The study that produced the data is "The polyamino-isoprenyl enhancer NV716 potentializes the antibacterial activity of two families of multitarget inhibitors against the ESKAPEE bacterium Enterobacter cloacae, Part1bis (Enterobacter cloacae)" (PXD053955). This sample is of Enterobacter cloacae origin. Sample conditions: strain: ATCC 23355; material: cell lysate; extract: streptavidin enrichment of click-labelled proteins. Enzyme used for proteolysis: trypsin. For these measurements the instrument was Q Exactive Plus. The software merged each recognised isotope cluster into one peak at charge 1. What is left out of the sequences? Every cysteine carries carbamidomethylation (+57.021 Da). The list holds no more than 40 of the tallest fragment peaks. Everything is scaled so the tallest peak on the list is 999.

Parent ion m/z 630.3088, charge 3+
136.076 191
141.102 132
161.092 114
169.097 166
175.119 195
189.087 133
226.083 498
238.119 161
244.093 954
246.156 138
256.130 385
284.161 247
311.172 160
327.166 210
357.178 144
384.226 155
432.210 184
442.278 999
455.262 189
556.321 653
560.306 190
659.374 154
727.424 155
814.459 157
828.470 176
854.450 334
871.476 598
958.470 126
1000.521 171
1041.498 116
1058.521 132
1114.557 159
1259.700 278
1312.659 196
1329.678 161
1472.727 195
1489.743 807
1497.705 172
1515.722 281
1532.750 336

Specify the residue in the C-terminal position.
Arginine, R.

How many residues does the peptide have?
The peptide is 17 residues long.

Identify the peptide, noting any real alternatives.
{"ENLPASYNEGSK[Carbamyl]NPVAR": 0.90}

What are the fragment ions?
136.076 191 immonium Y
141.102 132 int. PA-28
161.092 114 ?
169.097 166 int. PA
175.119 195 y1
189.087 133 ?
226.083 498 b2-18
238.119 161 int. PAS-18
244.093 954 b2
246.156 138 y2
256.130 385 int. PAS
284.161 247 ?
311.172 160 int. NPV
327.166 210 ?
357.178 144 b3
384.226 155 ?
432.210 184 ?
442.278 999 y4
455.262 189 ?
556.321 653 y5
560.306 190 ?
659.374 154 ?
727.424 155 y6
814.459 157 y7
828.470 176 ?
854.450 334 y8-17
871.476 598 y8
958.470 126 ?
1000.521 171 y9
1041.498 116 ?
1058.521 132 ?
1114.557 159 y10
1259.700 278 ?
1312.659 196 ?
1329.678 161 ?
1472.727 195 ?
1489.743 807 ?
1497.705 172 ?
1515.722 281 y14-17
1532.750 336 y14

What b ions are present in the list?
b2 and b3.